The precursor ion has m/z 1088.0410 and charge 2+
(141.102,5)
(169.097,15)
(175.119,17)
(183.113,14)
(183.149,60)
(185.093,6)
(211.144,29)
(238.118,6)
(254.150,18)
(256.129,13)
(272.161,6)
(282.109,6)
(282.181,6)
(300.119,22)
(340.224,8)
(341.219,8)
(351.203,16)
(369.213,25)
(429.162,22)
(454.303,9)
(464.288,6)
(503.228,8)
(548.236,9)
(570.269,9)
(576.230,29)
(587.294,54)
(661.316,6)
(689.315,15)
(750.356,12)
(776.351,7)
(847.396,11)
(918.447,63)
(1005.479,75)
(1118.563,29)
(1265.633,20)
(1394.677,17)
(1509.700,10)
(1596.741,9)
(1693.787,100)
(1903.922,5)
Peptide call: ISAPIPSDEFISPAYPWER (secure)
Molecular formula: C102H147N23O30 | Monoisotopic mass: 2174.0684 Da | Matched intensity: 94% | Cleavages seen: 13 of 18 | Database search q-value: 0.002 | Precursor neutral mass: 2174.067 Da | Specificity: one end was not made by the enzyme
Ion assignments:
(141.102,5) (int(AP-CO))
(169.097,15) (int(AP))
(175.119,17) (y1)
(183.113,14) (b2-H2O)
(183.149,60) (int(PI-CO))
(185.093,6) (int(PS))
(211.144,29) (int(PI))
(238.118,6) (int(SAP-H2O))
(254.150,18) (b3-H2O)
(256.129,13) (int(SAP))
(272.161,6) (b3)
(282.109,6) (int(PSD-H2O))
(282.181,6) (int(API))
(300.119,22) (int(PSD))
(340.224,8) (n/a)
(341.219,8) (a4)
(351.203,16) (b4-H2O)
(369.213,25) (b4)
(429.162,22) (int(PSDE))
(454.303,9) (n/a)
(464.288,6) (b5-H2O)
(503.228,8) (n/a)
(548.236,9) (n/a)
(570.269,9) (y4-NH3)
(576.230,29) (int(PSDEF))
(587.294,54) (y4)
(661.316,6) (n/a)
(689.315,15) (int(PSDEFI))
(750.356,12) (y5)
(776.351,7) (n/a)
(847.396,11) (y14(2+))
(918.447,63) (y7)
(1005.479,75) (y8)
(1118.563,29) (y9)
(1265.633,20) (y10)
(1394.677,17) (y11)
(1509.700,10) (y12)
(1596.741,9) (y13)
(1693.787,100) (y14)
(1903.922,5) (y16)

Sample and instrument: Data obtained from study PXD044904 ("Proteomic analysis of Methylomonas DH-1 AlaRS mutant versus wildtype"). Species: Methylomonas sp. Recorded for this sample: strain: DH-1; material: cells; medium: nitrate mineral salts medium with 20% methane. Proteins were digested with trypsin. Precursors were fragmented using HCD; instrument: Q Exactive Plus.